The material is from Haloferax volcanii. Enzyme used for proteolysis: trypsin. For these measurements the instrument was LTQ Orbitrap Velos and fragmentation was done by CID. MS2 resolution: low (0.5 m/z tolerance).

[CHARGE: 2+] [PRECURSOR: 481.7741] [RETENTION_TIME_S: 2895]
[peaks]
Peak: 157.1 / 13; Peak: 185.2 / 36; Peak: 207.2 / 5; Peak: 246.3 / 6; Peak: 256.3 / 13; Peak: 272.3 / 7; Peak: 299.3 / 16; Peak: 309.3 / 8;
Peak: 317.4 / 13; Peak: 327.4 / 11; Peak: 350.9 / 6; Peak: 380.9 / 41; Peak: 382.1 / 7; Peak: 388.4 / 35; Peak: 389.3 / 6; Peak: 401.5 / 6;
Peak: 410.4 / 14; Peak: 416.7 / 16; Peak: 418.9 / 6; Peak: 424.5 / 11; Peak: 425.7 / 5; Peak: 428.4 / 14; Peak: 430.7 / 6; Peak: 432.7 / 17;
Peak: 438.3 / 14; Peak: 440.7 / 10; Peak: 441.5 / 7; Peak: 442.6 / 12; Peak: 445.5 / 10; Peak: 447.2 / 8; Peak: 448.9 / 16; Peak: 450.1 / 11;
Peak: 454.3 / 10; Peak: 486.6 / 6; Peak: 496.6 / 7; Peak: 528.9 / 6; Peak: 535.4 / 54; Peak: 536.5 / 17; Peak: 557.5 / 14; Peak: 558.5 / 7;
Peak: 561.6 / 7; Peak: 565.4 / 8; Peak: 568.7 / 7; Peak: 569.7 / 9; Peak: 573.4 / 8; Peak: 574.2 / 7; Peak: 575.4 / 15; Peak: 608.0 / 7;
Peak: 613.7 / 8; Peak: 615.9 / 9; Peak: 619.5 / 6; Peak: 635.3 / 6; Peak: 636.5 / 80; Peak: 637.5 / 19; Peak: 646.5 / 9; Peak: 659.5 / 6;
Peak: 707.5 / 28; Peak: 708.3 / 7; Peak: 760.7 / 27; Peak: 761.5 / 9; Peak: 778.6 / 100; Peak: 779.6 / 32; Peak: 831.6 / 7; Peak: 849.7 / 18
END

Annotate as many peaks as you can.
246.3 = y2 +AR | 317.4 = y3 +A | 388.4 = y4 +A | 535.4 = y5 +F | 636.5 = y6 +T | 707.5 = y7 +A | 778.6 = y8 +A | 849.7 = y9 +A | 185.2 = b2 +IA | 256.3 = b3 +A | 327.4 = b4 +A | 428.4 = b5 +T | 575.4 = b6 +F | 646.5 = b7 +A | 619.5 = y6-NH3 | 380.9 = y8-H2O^2 | 831.6 = y9-H2O | 309.3 = b4-H2O | 410.4 = b5-H2O | 557.5 = b6-H2O | 299.3 = a4 or y3-H2O | 389.3 = y4 13C | 536.5 = y5 13C | 637.5 = y6 13C | 708.3 = y7 13C | 779.6 = y8 13C

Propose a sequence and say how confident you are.
IAAATFAAAR (99%)

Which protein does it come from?
Succinylglutamate desuccinylase/aspartoacylase family protein (JK351_07205, A0A8T5CKY7), residues 120 to 129 (other genes whose proteins hold it: 1).

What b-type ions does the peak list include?
b2, b3, b4, b5, b6 and b7.

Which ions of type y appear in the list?
y2, y3, y4, y5, y6, y7, y8 and y9.

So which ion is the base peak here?
mz=778.6; ion=y8; description=the last 8 residues (AATFAAAR), charge 1+